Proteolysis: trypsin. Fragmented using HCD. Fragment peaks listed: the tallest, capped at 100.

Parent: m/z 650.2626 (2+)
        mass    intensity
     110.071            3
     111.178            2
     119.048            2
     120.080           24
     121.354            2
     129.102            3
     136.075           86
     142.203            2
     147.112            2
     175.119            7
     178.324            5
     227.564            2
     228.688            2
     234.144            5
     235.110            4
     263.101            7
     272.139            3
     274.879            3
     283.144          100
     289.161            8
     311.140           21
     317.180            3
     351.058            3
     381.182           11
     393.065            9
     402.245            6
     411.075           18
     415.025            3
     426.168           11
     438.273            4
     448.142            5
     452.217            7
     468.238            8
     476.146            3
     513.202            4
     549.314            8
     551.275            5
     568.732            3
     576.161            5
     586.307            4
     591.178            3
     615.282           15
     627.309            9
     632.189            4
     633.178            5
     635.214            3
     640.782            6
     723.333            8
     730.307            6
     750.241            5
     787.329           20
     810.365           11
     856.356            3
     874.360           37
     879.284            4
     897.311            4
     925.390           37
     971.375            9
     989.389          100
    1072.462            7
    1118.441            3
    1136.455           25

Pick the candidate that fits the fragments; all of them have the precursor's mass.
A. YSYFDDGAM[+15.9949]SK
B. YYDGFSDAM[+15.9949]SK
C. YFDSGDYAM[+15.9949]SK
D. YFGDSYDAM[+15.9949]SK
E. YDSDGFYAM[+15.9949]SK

C, namely YFDSGDYAM[+15.9949]SK. How many b and y ions match? 6 for A, 6 for B, 14 for C, 9 for D and 7 for E.

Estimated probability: 99%
Annotation: 120.080 imm F, 129.102 y1-H2O, 136.075 imm Y, 147.112 y1, 234.144 y2, 235.110 YA internal, 263.101 FD internal, 283.144 a2, 311.140 b2, 317.180 y3-CH4SO, 381.182 y3, 426.168 b3, 452.217 y4, 513.202 b4, 568.732 y10++, 615.282 y5, 723.333 y7-CH4SO, 730.307 y6, 787.329 y7, 810.365 y8-CH4SO, 856.356 y8-H2O, 874.360 y8, 925.390 y9-CH4SO, 971.375 y9-H2O, 989.389 y9, 1072.462 y10-CH4SO, 1118.441 y10-H2O, 1136.455 y10